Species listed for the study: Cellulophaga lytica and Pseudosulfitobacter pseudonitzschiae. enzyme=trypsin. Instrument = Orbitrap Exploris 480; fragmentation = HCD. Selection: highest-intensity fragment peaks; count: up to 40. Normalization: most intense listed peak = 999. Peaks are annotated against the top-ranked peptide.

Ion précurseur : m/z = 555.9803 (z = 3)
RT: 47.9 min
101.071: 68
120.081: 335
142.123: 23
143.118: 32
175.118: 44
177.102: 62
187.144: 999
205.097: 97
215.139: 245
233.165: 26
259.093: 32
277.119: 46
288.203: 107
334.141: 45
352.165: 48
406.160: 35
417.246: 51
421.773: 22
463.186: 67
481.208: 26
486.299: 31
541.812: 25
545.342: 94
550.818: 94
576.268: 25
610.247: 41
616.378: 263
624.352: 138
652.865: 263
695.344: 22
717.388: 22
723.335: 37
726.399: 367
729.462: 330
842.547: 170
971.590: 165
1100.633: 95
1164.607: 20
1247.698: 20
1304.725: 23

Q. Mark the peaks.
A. y1 175.118 | y2 288.203 | y3 417.246 | y4 545.342 | y5 616.378 | y6 729.462 | y7 842.547 | y7(2+) 421.773 | y8 971.590 | y8(2+) 486.299 | y9 1100.633 | y9(2+) 550.818 | y10 1247.698 | y10(2+) 624.352 | y11 1304.725 | y11(2+) 652.865 | y12(2+) 726.399 | b2 215.139 | b6 695.344 | y9-H2O(2+) 541.812 | y12-H2O(2+) 717.388 | a2 187.144 | internal FG-CO 177.102 | internal FG 205.097 | internal EE 259.093 | internal FE 277.119 | internal GFE 334.141 | internal FGF 352.165 | internal FEE 406.160 | internal GFEE 463.186 | internal FGFE 481.208 | imm. F 120.081

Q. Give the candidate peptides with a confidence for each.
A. TLFGFEEILAKELR
Chance of being right: 0.99

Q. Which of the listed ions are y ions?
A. y1, y2, y3, y4, y5, y6, y7, y8, y9, y10, y11 and y12.

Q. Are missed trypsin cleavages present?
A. It contains 1, located after K11.

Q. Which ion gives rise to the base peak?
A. It is a2 at m/z 187.144: the first 2 residues (TL), charge 1+, minus CO.

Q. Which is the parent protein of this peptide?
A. rRNA (Guanine-N(2)-)-methyltransferase (Celly_0234, F0RH31, Cellulophaga lytica), residues 20 to 33.